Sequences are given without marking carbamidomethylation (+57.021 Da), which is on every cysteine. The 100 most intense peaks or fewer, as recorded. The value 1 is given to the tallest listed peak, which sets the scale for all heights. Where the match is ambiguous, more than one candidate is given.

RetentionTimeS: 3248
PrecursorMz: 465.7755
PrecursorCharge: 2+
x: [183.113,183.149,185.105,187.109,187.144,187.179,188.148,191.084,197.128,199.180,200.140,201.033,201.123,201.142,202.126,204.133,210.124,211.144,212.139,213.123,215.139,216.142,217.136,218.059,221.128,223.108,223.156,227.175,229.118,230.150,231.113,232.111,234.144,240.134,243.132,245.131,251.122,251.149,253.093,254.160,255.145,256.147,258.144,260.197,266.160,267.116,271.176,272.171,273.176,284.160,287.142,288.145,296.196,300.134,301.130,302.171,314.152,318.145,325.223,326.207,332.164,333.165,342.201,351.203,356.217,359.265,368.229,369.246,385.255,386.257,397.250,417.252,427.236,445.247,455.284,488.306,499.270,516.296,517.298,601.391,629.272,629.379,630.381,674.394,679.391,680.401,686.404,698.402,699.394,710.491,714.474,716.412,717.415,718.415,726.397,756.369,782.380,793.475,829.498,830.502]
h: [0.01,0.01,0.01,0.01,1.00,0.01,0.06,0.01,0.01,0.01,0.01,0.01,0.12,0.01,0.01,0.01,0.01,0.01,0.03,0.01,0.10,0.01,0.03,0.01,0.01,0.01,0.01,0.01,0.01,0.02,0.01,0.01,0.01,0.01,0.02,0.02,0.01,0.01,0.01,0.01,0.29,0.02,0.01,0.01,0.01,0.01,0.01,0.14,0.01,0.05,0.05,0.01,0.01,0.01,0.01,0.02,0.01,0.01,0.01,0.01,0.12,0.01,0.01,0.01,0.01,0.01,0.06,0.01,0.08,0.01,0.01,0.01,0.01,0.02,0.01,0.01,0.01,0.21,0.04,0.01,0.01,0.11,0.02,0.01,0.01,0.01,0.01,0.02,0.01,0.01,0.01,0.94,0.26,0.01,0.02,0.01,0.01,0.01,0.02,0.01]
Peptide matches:
* TISLMLPR	99%
PTMs: none
Monoisotopic mass: 929.5368 Da
Error: -0.4 ppm
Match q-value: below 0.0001
Source protein: Uncharacterized protein (LMXM_32_1170, E9B3V1)
Peak identities:
272.171 → y2
385.255 → y3
516.296 → y4
629.379 → y5
716.412 → y6
829.498 → y7
215.139 → b2
302.171 → b3
254.160 → y2-H2O
255.145 → y2-NH3
368.229 → y3-NH3
499.270 → y4-NH3
698.402 → y6-H2O
197.128 → b2-H2O
284.160 → b3-H2O
187.144 → a2
183.113 → internal-IS-H2O
183.149 → internal-LP-CO
201.123 → internal-IS
211.144 → internal-LP
217.136 → internal-LM-CO
245.131 → internal-LM
314.152 → internal-SLM-H2O
332.164 → internal-SLM
445.247 → internal-ISLM
188.148 → a2 isotope
202.126 → internal-IS isotope
216.142 → b2 isotope
256.147 → y2-NH3 isotope
273.176 → y2 isotope
333.165 → internal-SLM isotope
386.257 → y3 isotope
517.298 → y4 isotope
630.381 → y5 isotope
717.415 → y6 isotope
718.415 → y6 2nd isotope
830.502 → y7 isotope

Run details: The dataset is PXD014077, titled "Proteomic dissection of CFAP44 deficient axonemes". The origin of the sample is Leishmania mexicana MHOM/GT/2001/U1103. Protease used: trypsin. Setup: Q Exactive, HCD.